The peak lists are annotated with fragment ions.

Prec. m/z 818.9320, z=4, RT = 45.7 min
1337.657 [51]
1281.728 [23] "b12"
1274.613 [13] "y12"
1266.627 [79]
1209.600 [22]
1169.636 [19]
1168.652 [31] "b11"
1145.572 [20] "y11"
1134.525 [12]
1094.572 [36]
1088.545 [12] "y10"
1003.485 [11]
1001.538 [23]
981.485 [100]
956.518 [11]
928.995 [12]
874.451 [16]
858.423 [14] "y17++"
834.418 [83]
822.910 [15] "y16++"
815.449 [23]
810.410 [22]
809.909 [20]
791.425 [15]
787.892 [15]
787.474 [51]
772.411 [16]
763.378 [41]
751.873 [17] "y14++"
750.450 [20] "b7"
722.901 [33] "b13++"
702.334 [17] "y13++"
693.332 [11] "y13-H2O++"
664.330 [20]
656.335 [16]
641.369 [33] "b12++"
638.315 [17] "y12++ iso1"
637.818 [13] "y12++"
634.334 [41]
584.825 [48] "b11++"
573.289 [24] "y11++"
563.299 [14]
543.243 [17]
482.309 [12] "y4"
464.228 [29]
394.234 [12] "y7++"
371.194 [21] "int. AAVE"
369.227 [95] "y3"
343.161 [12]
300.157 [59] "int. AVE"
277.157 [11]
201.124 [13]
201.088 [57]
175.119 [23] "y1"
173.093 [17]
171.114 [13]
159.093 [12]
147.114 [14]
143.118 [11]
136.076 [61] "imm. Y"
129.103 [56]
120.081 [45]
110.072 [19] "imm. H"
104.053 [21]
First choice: TSVVHIIPSYALYLAAAVEEGGEDPHALPPR [98%]
Theoretical neutral mass: 3271.6877 Da | Matched intensity: 38% | Bond coverage: 15 of 30 | Species: Nitratidesulfovibrio vulgaris | Neutral mass: 3271.699 Da

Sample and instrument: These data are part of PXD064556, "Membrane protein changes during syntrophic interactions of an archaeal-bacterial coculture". Species in the dataset: Nitratidesulfovibrio vulgaris str. Hildenborough and Methanococcus maripaludis S2. Sample details: material: whole cells; medium: CCMA medium, anaerobic, 37 °C; time: stationary phase. enzyme=trypsin. Acquisition details: instrument Orbitrap Exploris 480, fragmentation HCD.